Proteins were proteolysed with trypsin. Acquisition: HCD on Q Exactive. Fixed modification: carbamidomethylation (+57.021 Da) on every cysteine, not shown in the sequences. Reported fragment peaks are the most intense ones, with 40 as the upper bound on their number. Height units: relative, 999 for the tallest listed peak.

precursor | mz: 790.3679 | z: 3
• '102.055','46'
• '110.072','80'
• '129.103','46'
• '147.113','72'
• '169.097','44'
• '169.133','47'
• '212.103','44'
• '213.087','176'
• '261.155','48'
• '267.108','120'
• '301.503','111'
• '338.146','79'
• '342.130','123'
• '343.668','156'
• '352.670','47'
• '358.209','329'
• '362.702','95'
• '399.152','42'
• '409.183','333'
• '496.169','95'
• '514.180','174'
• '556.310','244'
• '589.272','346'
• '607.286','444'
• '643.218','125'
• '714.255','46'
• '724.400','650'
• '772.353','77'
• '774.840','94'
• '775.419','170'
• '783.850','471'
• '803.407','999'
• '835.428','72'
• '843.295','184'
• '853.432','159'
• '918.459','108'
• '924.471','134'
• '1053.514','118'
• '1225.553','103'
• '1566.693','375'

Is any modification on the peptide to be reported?
None.

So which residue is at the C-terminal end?
Lysine, i.e. K.

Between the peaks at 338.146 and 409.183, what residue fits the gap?
A gap of 71.037 fits alanine (A), residue mass 71.037.

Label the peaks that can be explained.
147.113 y1 +K, 261.155 y2 +N, 358.209 y3 +P, 556.310 y5 +PT, 724.400 y7 +PA, 362.702 y7++, 853.432 y8 +E, 924.471 y9 +A, 1053.514 y10 +E, 1566.693 y15, 783.850 y15++, 267.108 b2 +HE, 338.146 b3 +A, 409.183 b4 +A, 607.286 b6 +PT, 352.670 b7++ +P, 803.407 b8 +V, 129.103 y1-H2O, 835.428 y8-H2O, 774.840 y15-H2O++, 589.272 b6-H2O, 343.668 b7-H2O++, 169.097 internal-AP, 212.103 internal-PN, 213.087 internal-PD, 342.130 internal-PDE, 399.152 internal-PDEG, 514.180 internal-PDEGD, 643.218 internal-PDEGDE, 102.055 Imm-E, 110.072 Imm-H

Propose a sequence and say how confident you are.
HEAAPTPVPDEGDEAEPAPTPNK - high, 99%

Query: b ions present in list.
b2, b3, b4, b6, b7 and b8.

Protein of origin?
TATA-box binding protein associated factor, RNA polymerase I subunit C (TAF1C, A0A8V0XY31, Gallus gallus), residues 582 to 604.